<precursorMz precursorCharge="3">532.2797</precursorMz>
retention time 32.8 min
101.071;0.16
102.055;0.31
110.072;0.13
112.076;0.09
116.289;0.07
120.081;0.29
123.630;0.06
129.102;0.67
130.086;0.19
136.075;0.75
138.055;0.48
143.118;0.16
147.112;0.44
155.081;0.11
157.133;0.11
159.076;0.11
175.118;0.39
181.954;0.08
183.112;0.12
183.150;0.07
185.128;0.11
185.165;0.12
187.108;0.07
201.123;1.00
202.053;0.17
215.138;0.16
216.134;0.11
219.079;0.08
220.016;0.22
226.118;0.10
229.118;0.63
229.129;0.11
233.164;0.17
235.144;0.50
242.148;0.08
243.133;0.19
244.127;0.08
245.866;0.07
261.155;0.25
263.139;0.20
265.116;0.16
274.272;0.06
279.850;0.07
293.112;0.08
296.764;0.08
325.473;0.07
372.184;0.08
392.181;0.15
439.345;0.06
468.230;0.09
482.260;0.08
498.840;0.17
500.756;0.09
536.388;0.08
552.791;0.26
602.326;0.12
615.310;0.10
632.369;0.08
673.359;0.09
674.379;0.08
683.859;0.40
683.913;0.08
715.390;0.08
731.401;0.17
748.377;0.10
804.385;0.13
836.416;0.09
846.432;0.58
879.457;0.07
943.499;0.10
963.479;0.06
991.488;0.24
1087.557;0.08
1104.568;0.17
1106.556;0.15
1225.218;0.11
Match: VEYVIGRYPQENK - 99%
Mods: none; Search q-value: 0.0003; Protein: Coagulation factor XIII A chain (F13A1, P00488); Location: 102-114; Observed mass: 1593.817 Da; Residues the ladder does not order: G6-Y8, P9-E11
Peaks accounted for: 147.112 y1, 261.155 y2, 615.310 y5, 991.488 y8, 1104.568 y9, 552.791 y9(2+), 602.326 y10(2+), 683.859 y11(2+), 748.377 y12(2+), 229.118 b2, 392.181 b3, 129.102 y1-H2O, 130.086 y1-NH3, 244.127 y2-NH3, 372.184 y3-H2O, 1087.557 y9-NH3, 201.123 a2, 101.071 imm Q, 102.055 imm E, 136.075 imm Y

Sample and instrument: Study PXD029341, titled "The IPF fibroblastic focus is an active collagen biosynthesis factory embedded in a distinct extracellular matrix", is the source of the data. The sample was sourced from Homo sapiens. Protease used: trypsin. Peptides were fragmented with HCD and the spectra were recorded on Q Exactive HF.